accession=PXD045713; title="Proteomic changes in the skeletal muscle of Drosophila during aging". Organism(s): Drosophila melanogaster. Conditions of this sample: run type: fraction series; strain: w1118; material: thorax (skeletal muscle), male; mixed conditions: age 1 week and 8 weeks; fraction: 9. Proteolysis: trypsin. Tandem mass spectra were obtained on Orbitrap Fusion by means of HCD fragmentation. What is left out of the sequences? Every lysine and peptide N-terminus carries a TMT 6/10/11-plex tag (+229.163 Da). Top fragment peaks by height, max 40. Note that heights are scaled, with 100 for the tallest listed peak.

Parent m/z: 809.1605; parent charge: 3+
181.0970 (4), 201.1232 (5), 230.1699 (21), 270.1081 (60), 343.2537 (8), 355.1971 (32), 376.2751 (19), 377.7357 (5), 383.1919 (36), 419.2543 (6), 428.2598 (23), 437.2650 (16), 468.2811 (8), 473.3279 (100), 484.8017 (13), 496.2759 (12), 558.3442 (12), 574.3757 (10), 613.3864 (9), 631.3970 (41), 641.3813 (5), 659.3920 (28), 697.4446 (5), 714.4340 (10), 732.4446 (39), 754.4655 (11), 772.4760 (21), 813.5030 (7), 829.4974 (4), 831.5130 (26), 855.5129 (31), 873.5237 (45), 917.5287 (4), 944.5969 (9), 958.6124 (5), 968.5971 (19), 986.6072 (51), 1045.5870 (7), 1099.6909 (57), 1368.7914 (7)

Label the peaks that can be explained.
y1 +K = 376.28; y2 +P = 473.33; y3 +T = 574.38; y4 +G = 631.40; y5 +T = 732.44; y6 +V = 831.51; y7 +I = 944.60; b1 +L = 343.25; b3 +SQ = 558.34; b4 +T = 659.39; b5 +I = 772.48; b6 +T = 873.52; b7 +L = 986.61; b8 +L = 1099.69; b11 +PGD = 1368.79; y4-H2O = 613.39; y5-H2O = 714.43; y6-H2O = 813.50; b4-H2O = 641.38; b5-H2O = 754.47; b6-H2O = 855.51; b7-H2O = 968.60; a7 = 958.61; internal-VT = 201.12; internal-PGD = 270.11; internal-LPGD = 383.19; internal-PGDII = 496.28; whole tag = 230.17

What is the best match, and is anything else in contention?
LSQTITLLPGDIIVTGTPK (confidence 99%)